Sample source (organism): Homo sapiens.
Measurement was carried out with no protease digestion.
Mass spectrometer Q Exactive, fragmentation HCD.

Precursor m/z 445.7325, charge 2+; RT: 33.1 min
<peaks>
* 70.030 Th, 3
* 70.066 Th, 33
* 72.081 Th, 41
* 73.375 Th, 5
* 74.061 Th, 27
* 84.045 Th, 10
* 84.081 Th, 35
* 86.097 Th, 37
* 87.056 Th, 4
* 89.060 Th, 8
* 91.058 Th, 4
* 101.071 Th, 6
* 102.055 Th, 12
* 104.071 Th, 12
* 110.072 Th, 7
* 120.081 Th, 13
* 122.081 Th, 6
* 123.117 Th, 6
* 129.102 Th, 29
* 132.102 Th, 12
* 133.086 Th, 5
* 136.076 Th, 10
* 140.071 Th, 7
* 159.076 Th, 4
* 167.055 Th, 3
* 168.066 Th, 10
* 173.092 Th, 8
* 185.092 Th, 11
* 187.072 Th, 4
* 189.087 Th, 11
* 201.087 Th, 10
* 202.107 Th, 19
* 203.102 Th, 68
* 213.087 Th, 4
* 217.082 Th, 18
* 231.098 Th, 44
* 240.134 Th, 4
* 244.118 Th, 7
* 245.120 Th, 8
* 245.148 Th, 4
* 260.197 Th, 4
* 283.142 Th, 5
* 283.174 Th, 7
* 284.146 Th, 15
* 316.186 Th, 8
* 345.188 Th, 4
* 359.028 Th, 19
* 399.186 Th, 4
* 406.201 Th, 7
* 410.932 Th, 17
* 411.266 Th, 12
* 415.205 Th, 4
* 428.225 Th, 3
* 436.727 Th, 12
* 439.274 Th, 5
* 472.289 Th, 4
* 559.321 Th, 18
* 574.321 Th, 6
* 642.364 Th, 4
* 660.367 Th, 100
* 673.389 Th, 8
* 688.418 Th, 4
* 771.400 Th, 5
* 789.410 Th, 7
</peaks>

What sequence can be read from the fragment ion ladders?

For the precursor at m/z 445.7325 in charge state 2+, the neutral mass is 889.450 Da.

Beginning at water plus a proton (19.018), read the y ions from the C-terminus:
y1 132.102: +113.084 = L/I
y3 316.186: +184.084 = tentatively P + S, order unknown
y4 472.289: +156.103 = R
y5 559.321: +87.032 = S
y6 660.367: +101.046 = T
y7 789.410: +129.043 = E
Going from the last y ion to the whole peptide (MH+): 101.05 = T

From these steps alone: TETSR{184.084}L. L = Leu or Ile.

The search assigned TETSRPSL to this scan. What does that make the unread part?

PS accounts for the 184.084 gap (calc. 184.085).
The whole peptide comes to 889.451 Da, against 889.450 measured.

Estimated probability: 0.99
Fragment annotation: 660.367 -> y6, 203.102 -> a2, 231.098 -> b2, 86.097 -> immonium L/I, 70.066 -> immonium P, 74.061 -> a1, 559.321 -> y5, 102.055 -> immonium E, 132.102 -> y1, 436.727 -> prec-18^2, 189.087 -> internal TS, 185.092 -> internal PS, 84.045 -> immonium E-18, 316.186 -> y3, 789.410 -> y7, 771.400 -> y7-18, 213.087 -> b2-18, 472.289 -> y4, 345.188 -> internal TSR, 428.225 -> internal SRPS